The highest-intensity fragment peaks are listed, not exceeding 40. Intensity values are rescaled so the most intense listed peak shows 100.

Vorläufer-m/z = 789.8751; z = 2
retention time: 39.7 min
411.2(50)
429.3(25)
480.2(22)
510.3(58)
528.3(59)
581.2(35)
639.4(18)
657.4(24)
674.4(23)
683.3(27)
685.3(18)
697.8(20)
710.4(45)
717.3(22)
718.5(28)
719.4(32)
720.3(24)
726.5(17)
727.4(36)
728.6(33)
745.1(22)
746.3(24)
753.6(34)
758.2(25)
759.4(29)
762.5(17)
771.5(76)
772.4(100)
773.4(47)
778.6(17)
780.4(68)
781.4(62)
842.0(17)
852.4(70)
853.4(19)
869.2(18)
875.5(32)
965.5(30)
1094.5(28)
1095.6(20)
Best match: AIGN(deam)GAELAAETGM(ox)TR
Posterior probability: 0.90
Not ruled out: none found
Modifications: deamidation on N4 and oxidation on M14
Elemental formula: C63H107N19O26S
Mass error: +0.1 ppm
Bonds covered: 7 of 15
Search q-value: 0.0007
Order not fixed by the main ion series: A1-I2, G3-A6, G13-R16
Fragment assignments: 480.2 (y4), 581.2 (y5), 697.8 (y14++), 710.4 (y6), 727.4 (b8), 852.4 (y8), 853.4 (y8 13C), 965.5 (y9), 1094.5 (y10), 1095.6 (y10 13C)

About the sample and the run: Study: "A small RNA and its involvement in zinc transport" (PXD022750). Organism(s): Haloferax volcanii. Experimental condition: strain: H66; genotype: wild type; material: cells; extract: cytosolic fraction; medium: Hv-Ca medium with uracil; time: exponential phase (OD650 0.6-0.74). enzyme=trypsin. Instrument: LTQ Orbitrap Velos (fragmentation by CID). Low-resolution MS/MS; allow 0.5 m/z on fragment masses.